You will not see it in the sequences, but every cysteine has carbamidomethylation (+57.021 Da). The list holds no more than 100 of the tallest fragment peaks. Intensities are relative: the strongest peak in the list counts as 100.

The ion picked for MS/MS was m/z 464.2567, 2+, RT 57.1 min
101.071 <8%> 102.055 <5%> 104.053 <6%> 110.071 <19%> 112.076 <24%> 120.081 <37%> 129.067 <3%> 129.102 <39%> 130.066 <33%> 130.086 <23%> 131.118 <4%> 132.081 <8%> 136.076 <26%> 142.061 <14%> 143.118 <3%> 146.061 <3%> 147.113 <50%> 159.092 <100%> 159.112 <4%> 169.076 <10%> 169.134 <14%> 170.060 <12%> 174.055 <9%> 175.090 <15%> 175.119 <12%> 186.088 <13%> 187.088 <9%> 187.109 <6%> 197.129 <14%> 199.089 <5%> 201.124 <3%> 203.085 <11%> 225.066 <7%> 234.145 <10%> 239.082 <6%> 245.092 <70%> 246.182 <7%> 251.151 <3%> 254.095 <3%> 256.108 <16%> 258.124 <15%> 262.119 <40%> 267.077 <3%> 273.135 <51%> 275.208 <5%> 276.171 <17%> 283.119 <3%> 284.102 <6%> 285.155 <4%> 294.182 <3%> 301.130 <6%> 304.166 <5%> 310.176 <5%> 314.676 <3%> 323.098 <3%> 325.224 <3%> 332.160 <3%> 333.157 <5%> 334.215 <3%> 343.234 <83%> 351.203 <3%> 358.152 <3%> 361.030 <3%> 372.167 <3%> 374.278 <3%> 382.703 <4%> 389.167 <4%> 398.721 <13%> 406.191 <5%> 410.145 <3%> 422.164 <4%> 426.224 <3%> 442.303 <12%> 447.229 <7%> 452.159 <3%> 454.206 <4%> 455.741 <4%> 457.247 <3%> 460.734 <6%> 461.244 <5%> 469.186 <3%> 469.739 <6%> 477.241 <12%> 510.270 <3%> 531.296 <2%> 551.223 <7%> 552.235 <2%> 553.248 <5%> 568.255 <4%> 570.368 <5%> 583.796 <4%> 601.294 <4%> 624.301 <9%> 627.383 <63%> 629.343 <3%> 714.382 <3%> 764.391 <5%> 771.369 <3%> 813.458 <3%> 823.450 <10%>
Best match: NWGQVPVK - 99%
Modified residues: none
Chemical formula: C43H66N12O11
Theoretical neutral mass: 926.4974 Da
Backbone bonds with an ion: 7 of 7
Residues the ladder does not order: none
Fragment ions: 101.071 [imm. Q], 129.102 [y1-H2O+], 130.086 [y1-NH3+], 147.113 [y1+], 159.092 [imm. W], 246.182 [y2+], 273.135 [a2+], 283.119 [b2-H2O+], 284.102 [b2-NH3+], 285.155 [int(GQV)], 301.130 [b2+], 325.224 [y3-H2O+], 343.234 [y3+], 358.152 [b3+], 372.167 [int(WGQ)], 398.721 [y7-NH3++], 442.303 [y4+], 455.741 [parent-NH3++], 469.186 [b4-NH3+], 568.255 [b5-NH3+], 570.368 [y5+], 627.383 [y6+], 813.458 [y7+]

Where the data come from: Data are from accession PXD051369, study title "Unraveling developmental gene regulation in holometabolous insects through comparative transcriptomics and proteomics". The sample is from Bombyx mori. Recorded for this sample: material: whole animal; time: egg, freshly laid (white); stage: egg. Digestion of the proteins employed trypsin. Spectra from Orbitrap Exploris 480, fragmentation method HCD.